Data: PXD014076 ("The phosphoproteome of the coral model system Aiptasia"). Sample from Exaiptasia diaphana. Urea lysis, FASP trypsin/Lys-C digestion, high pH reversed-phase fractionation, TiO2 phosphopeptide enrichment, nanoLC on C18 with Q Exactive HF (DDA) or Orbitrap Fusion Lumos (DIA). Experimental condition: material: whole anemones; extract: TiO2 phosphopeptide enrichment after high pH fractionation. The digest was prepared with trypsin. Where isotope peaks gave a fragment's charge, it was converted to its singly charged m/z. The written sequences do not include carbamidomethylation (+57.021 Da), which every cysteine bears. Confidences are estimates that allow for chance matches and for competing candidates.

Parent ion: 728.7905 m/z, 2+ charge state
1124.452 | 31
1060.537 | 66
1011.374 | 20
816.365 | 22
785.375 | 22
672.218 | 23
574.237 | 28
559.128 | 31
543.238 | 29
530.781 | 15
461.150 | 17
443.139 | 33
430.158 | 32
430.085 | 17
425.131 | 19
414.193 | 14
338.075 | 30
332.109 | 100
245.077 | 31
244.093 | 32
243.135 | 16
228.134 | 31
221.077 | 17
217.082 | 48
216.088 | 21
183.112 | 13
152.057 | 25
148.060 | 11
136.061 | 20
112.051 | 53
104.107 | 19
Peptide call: INEGEIEIEDS(ph)E
Match probability: 0.99
Competing matches: none
Mods: phosphorylation on S11
Calculated monoisotopic mass: 1455.5654 Da
Precursor error: +0.7 ppm
Intensity explained: 57%
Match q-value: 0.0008
Source protein: Large ribosomal subunit protein uL11 (A0A913WQ86)
Position in protein: 155-166
Organism: Exaiptasia diaphana
Residues whose order the peaks leave open: I1-N2, E3-G4, I6-E7, D10-S11
Peaks accounted for:
332.109  y3-H3PO4
217.082  y2-H3PO4
430.158  internal NEGE
244.093  internal NE
245.077  internal ED
559.128  y4
228.134  b2
543.238  b5
574.237  y5-H3PO4
672.218  y5
785.375  b7
816.365  y7-H3PO4
461.150  y4-H3PO4
430.085  y3
243.135  internal EI
414.193  b4
148.060  y1